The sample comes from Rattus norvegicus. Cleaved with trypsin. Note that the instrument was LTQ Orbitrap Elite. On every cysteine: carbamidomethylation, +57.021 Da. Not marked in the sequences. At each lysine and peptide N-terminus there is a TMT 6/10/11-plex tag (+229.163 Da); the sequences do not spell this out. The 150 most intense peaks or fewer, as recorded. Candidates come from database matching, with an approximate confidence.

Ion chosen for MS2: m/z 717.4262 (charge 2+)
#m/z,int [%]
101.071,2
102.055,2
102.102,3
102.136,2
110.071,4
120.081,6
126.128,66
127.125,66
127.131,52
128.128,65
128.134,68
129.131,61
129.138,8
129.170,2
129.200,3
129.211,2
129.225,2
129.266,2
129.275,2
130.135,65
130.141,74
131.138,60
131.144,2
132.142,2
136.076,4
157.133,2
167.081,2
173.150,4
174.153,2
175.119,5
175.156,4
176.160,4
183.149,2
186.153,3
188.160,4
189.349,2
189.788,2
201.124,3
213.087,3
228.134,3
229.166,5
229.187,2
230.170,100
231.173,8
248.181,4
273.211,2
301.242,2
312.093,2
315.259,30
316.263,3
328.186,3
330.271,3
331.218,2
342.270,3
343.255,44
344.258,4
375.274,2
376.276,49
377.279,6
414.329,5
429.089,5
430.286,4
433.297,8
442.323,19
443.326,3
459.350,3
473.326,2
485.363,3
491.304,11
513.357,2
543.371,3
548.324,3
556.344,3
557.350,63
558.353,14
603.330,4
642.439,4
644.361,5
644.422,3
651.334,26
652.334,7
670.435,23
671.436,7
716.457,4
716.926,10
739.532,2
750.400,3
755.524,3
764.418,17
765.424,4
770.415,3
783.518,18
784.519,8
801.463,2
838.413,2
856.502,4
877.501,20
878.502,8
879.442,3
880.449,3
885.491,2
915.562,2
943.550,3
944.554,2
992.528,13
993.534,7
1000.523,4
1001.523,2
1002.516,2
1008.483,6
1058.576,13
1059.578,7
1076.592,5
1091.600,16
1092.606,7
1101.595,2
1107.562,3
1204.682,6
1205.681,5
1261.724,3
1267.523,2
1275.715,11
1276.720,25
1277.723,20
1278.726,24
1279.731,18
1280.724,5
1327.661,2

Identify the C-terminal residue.
Lysine, written K.

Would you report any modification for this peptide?
No modifications to list.

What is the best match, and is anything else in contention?
LVDIICDK (prob. 0.99)

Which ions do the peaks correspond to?
230.17 (intact tag); 130.14 (tag reporter); 128.13 (tag reporter); 126.13 (tag reporter); 127.13 (tag reporter); 130.14 (tag reporter); 128.13 (tag reporter); 557.35 (b3); 129.13 (tag reporter); 131.14 (tag reporter); 127.13 (tag reporter); 376.28 (y1); 343.26 (b1); 315.26 (a1); 651.33 (y3); 670.44 (b4); 877.50 (y5); 442.32 (b2); 783.52 (b5); 764.42 (y4); 1091.60 (y7); 558.35 (b3 isotope); 1058.58 (b7); 992.53 (y6); 491.30 (y2); 231.17 (intact tag isotope); 878.50 (y5 isotope); 129.14 (tag reporter); 784.52 (b5 isotope); 1059.58 (b7 isotope); 652.33 (y3 isotope); 993.53 (y6 isotope); 671.44 (b4 isotope); 1092.61 (y7 isotope); 377.28 (y1 isotope); 414.33 (a2); 642.44 (a4); 344.26 (b1 isotope); 765.42 (y4 isotope); 755.52 (a5); 943.55 (b6); 328.19 (VDI internal); 316.26 (a1 isotope); 443.33 (b2 isotope); 944.55 (b6 isotope); 132.14 (tag reporter isotope); 131.14 (tag reporter)